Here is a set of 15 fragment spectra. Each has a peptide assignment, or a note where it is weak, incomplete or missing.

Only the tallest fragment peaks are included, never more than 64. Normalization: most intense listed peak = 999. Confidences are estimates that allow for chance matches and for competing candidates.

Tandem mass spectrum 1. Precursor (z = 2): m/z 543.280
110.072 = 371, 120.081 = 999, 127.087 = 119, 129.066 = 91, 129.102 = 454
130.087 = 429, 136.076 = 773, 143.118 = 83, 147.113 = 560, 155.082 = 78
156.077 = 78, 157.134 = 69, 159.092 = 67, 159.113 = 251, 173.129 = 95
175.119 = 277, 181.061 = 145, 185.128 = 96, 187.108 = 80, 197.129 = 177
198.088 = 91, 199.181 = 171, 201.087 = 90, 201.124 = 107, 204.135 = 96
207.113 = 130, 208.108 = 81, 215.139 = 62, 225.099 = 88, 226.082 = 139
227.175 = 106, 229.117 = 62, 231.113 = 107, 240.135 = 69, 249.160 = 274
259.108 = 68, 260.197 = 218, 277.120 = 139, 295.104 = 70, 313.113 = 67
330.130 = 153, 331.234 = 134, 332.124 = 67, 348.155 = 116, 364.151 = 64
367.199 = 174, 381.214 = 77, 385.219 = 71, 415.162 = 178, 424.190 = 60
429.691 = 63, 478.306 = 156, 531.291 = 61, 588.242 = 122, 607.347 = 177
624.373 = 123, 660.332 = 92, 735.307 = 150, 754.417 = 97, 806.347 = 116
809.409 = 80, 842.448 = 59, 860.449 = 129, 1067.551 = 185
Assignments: none made
Leading candidate: none found

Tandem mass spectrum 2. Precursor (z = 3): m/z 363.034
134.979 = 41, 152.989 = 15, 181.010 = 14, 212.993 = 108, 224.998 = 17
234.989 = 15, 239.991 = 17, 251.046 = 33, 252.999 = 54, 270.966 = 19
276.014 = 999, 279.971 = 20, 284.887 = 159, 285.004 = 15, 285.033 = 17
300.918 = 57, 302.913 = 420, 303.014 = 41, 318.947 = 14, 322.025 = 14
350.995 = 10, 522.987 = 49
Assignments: none made
Leading candidate: unidentified

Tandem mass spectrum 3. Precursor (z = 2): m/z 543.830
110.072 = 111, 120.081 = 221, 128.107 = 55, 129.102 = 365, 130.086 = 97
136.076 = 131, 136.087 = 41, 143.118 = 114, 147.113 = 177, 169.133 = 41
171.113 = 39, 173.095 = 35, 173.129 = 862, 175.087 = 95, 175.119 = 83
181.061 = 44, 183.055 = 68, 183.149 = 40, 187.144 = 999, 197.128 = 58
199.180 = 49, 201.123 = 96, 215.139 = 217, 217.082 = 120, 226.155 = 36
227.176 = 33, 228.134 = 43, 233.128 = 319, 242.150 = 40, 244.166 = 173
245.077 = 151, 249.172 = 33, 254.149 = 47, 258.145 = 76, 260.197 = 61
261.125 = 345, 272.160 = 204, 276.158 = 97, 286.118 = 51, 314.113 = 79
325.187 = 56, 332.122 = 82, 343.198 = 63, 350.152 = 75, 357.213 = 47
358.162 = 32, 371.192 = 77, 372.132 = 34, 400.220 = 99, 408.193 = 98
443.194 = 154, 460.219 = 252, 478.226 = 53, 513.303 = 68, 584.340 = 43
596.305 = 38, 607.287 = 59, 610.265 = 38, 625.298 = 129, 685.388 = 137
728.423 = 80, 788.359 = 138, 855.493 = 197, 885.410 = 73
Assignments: none made
Leading candidate: none found

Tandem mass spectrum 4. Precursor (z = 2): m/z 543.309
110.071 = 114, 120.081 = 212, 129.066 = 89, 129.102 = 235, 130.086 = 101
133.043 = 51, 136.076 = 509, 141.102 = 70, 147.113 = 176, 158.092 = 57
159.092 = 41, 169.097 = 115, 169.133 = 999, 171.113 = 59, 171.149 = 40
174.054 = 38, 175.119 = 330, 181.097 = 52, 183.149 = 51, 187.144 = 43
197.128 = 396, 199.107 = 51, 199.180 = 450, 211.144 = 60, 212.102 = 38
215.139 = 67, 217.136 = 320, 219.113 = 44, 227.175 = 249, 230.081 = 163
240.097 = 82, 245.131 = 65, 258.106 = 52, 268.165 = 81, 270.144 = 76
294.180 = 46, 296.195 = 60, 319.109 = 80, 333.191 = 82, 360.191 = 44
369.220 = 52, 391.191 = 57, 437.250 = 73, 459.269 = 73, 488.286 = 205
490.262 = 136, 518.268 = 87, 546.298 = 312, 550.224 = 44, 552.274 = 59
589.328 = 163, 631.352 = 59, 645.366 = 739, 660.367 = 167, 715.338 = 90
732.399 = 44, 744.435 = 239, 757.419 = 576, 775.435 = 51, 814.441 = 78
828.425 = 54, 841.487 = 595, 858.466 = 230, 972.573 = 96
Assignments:
158.092  y1-NH3
175.119  y1
217.136  a2
245.131  b2
296.195  int PVV
459.269  y4
546.298  y5
645.366  y6
744.435  y7
841.487  y8
Leading candidate: IMPVVSGNIR (95%)
Mods: none; Share of listed intensity explained: 27%

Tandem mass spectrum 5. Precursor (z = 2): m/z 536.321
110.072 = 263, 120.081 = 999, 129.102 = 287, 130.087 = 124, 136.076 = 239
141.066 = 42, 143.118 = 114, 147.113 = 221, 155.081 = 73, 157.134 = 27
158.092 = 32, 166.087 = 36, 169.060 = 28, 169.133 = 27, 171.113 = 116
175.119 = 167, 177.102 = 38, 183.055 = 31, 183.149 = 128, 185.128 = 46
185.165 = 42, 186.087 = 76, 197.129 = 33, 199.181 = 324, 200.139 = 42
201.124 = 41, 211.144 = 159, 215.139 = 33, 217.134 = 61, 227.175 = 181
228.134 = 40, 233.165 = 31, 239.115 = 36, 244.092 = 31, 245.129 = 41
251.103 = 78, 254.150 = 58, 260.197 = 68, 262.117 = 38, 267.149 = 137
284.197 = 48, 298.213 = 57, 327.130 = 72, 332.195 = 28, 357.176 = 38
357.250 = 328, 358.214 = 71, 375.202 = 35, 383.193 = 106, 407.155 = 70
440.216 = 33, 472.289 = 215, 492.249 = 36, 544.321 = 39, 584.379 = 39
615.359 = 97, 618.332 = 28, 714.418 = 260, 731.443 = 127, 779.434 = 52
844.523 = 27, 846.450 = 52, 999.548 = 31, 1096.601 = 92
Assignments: none made
Leading candidate: no peptide assigned

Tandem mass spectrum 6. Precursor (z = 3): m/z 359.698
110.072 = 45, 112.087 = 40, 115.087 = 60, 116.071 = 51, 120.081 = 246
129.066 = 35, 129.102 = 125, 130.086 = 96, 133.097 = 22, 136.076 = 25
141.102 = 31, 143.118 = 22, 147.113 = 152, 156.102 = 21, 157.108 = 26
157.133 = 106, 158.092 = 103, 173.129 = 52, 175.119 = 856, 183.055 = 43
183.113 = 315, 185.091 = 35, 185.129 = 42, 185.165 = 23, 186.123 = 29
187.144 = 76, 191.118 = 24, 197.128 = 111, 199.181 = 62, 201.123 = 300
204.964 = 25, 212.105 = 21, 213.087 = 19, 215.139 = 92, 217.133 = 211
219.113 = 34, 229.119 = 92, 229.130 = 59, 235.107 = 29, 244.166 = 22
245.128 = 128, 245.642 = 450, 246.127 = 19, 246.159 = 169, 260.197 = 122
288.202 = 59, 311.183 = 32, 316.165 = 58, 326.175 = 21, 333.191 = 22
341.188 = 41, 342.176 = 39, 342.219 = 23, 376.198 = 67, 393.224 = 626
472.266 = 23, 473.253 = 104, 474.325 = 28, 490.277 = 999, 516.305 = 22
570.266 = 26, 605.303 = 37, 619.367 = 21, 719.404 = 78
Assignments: none made
Leading candidate: unknown

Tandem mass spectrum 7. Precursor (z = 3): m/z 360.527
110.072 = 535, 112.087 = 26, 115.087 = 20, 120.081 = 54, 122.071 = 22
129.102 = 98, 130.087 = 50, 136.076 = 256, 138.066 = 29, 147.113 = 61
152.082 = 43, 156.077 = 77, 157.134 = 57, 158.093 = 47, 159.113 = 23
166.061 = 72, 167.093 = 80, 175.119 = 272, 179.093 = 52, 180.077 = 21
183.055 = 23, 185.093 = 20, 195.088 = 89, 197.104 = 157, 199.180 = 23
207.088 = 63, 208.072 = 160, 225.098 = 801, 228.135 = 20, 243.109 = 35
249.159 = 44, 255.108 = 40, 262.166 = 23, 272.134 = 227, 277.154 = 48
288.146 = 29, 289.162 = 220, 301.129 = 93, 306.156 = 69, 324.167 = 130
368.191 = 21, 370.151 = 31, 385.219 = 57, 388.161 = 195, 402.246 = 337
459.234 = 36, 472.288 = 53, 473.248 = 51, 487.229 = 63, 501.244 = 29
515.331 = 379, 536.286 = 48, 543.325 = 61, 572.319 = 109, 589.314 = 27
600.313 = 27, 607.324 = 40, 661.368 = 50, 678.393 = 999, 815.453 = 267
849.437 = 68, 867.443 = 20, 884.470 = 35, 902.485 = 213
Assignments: none made
Leading candidate: unassigned

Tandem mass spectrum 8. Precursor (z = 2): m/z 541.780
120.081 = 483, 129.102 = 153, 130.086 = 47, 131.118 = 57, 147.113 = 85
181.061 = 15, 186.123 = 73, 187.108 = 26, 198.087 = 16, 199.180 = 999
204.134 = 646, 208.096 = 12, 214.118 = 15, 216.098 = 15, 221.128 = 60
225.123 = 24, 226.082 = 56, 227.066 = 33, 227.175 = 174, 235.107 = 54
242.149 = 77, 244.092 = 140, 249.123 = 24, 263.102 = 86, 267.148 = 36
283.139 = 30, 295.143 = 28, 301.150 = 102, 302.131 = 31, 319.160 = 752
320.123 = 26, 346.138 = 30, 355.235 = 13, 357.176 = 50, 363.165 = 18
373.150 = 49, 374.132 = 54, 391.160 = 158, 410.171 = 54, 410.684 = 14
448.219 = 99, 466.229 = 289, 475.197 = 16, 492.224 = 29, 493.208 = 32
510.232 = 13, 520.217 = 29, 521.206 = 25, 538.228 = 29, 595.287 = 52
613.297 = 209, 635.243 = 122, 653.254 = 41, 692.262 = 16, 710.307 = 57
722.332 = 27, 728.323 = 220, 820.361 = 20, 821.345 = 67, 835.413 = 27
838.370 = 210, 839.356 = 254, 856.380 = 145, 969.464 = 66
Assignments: none made
Leading candidate: not identified

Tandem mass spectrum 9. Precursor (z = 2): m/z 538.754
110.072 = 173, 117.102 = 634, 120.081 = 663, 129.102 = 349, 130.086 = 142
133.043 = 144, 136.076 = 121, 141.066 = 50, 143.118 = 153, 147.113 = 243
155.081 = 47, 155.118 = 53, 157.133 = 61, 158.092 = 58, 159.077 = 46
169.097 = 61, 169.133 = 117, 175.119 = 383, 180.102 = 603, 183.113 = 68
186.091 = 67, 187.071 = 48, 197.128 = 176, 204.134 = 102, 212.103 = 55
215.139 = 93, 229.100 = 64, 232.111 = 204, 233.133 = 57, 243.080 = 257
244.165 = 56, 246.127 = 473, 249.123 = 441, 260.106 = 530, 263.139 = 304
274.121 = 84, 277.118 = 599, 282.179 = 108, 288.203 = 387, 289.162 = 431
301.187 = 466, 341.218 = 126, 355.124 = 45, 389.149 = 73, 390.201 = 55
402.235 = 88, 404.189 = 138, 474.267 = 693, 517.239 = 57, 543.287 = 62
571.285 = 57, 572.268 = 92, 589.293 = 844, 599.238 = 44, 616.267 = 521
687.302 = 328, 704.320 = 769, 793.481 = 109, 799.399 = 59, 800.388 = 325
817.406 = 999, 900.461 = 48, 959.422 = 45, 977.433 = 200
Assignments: none made
Leading candidate: none found

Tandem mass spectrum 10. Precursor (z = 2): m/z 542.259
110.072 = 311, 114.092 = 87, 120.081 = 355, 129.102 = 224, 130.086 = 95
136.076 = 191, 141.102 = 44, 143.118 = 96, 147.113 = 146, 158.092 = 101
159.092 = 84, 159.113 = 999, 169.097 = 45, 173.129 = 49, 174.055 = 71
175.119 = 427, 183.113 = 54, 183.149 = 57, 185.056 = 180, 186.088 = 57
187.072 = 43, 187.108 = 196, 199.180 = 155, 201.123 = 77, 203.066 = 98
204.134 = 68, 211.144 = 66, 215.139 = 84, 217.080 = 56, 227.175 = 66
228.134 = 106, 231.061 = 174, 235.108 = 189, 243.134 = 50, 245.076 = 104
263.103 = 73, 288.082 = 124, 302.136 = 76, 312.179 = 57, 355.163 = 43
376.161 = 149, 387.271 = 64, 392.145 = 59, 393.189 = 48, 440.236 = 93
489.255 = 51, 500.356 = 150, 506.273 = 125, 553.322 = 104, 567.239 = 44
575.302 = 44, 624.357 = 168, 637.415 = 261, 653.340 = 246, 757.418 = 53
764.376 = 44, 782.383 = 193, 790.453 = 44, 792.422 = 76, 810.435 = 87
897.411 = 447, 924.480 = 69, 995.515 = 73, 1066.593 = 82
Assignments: none made
Leading candidate: no confident match

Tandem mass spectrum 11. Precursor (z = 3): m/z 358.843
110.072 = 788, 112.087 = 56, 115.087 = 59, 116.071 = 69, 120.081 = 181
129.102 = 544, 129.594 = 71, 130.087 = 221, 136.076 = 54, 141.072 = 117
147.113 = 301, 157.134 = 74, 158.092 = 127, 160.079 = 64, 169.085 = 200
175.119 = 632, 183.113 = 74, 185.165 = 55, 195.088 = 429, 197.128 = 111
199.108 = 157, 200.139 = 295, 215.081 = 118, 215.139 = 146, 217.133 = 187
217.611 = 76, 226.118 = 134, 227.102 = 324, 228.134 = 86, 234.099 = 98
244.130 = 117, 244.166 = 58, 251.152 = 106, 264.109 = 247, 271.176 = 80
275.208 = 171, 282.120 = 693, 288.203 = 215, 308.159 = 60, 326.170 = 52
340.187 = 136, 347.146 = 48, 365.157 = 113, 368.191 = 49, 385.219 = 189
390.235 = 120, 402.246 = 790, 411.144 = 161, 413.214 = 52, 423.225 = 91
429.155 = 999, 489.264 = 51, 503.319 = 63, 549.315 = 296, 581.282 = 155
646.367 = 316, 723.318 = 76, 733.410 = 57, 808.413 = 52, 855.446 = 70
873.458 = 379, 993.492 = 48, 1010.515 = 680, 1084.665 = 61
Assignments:
110.072  immonium H
112.087  immonium R-NH3
120.081  immonium F
158.092  y1-NH3
175.119  y1
195.088  b2
200.139  int NL-CO
215.081  b4++
228.134  int NL
264.109  b3-H2O
271.176  y2-NH3
282.120  b3
288.203  y2
365.157  b4-CH4SO
385.219  y3-NH3
402.246  y3
411.144  b4-H2O
429.155  b4
549.315  y4
646.367  y5
723.318  b7-CH4SO
873.458  y8-CH4SO
Leading candidate: HGSM[+15.9949]PFNLR (99%)
Mods: oxidation on M4; Share of listed intensity explained: 57%

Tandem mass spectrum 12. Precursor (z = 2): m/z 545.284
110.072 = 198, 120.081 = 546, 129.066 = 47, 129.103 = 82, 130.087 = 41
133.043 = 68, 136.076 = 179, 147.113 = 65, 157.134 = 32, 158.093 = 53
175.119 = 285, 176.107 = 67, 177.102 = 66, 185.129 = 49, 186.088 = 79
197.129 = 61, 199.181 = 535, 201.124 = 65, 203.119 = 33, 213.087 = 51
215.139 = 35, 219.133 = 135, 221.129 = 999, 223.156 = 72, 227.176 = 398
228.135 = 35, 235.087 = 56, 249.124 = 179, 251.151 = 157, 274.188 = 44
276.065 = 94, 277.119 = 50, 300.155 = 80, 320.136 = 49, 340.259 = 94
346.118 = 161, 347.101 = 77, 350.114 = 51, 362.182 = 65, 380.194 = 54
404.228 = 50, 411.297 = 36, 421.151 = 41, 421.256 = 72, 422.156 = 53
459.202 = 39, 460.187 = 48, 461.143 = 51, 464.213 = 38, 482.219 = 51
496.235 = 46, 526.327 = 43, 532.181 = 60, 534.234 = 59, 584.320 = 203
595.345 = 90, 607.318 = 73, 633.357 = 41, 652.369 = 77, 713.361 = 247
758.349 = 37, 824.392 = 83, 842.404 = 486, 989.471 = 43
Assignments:
133.043  immonium C(cam)
199.181  a2
201.124  y2-H2O
219.133  y2
227.176  b2
340.259  b3
411.297  b4
526.327  b5
Leading candidate: IIIADC[+57.0215]GQLS (75%)

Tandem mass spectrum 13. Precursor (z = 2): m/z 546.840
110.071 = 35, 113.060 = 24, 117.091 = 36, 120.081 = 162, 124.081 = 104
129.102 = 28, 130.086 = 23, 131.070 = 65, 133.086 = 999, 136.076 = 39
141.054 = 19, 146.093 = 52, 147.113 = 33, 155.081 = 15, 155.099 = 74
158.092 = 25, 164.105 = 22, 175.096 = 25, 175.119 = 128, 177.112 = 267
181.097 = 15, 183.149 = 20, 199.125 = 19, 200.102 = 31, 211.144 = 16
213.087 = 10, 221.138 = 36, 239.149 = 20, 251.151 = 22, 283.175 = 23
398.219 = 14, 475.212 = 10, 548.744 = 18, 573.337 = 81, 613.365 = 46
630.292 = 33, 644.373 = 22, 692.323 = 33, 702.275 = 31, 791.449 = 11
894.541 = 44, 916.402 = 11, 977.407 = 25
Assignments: none made
Leading candidate: unassigned

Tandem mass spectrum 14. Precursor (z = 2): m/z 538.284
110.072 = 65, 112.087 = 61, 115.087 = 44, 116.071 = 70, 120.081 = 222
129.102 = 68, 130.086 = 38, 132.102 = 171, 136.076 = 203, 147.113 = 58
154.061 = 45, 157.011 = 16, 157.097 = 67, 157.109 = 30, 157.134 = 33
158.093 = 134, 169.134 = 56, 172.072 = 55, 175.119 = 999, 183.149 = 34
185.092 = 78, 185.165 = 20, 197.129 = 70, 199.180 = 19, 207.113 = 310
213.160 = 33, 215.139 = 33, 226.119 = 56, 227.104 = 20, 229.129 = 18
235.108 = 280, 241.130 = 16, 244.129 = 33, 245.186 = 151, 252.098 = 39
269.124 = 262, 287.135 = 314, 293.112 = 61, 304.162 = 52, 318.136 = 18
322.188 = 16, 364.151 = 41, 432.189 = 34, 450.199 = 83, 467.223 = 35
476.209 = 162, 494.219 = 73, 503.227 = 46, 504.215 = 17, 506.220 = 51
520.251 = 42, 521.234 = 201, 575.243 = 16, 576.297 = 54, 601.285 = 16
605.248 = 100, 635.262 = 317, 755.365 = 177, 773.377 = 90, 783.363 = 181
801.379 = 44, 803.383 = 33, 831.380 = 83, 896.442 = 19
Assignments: none made
Leading candidate: unidentified

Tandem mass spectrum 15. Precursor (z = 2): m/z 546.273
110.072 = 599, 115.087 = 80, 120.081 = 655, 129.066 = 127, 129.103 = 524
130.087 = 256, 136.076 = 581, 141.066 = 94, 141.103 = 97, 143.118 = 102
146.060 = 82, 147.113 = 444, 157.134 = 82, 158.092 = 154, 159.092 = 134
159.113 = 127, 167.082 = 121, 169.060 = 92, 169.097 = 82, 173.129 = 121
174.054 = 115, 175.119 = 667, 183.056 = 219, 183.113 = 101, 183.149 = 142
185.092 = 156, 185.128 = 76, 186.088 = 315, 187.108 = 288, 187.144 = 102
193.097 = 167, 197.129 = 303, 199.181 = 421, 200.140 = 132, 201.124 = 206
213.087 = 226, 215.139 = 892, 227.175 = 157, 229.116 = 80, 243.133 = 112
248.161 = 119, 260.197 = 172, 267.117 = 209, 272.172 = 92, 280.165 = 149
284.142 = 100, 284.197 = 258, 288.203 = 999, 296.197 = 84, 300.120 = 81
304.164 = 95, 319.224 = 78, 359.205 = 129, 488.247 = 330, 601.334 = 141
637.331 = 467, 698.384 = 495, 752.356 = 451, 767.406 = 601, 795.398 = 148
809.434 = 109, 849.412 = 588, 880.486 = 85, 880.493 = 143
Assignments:
120.081  immonium F
158.092  y1-NH3
175.119  y1
215.139  a2
243.133  b2
288.203  y2
300.120  int PDS
637.331  y5
752.356  y6
849.412  y7
Leading candidate: EIPDSFDLR (85%)
Mods: none; Share of listed intensity explained: 33%

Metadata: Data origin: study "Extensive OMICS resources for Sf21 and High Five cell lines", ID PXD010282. Species in the dataset: Spodoptera frugiperda and Trichoplusia ni. The sample: strain: Sf21; material: cells; extract: tryptic peptides, high pH reversed-phase prefractionated; method: MaxQuant Andromeda peak list, HCD FTMS. Proteins were cut into peptides with trypsin. Fragment peaks have been charge-reduced to 1+ wherever their charge could be determined.